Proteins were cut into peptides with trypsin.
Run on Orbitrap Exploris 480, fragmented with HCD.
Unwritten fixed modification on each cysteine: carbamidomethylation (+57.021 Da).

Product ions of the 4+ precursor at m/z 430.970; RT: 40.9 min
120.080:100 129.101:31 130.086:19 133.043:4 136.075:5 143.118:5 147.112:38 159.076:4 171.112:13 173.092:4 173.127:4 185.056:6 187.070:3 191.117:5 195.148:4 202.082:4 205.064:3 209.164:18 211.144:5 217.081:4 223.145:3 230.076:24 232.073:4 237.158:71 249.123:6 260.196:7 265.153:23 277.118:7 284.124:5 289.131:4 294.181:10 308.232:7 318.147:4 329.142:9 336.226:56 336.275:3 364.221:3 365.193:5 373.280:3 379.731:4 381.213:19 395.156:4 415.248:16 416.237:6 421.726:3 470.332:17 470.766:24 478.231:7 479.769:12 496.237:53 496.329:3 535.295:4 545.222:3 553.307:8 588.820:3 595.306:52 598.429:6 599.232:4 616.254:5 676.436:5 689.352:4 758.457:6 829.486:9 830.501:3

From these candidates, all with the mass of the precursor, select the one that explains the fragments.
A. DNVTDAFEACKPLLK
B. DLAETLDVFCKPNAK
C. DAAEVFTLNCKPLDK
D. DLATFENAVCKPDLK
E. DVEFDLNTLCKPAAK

Result: A, DNVTDAFEACKPLLK. b and y ions that find a matching peak: 16 for A, 1 for B, 2 for C, 2 for D and 2 for E.

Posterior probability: 0.99
What each peak is: 120.080 F immonium, 129.101 y1-H2O, 130.086 y1-NH3, 133.043 C(cam) immonium, 147.112 y1, 202.082 a2, 230.076 b2, 260.196 y2, 329.142 b3, 373.280 y3, 379.731 y6^2, 415.248 y7^2, 470.332 y4, 470.766 y8-H2O^2, 479.769 y8^2, 545.222 b5, 553.307 y9^2, 588.820 y10^2, 598.429 y5, 599.232 b6-NH3, 616.254 b6, 758.457 y6, 829.486 y7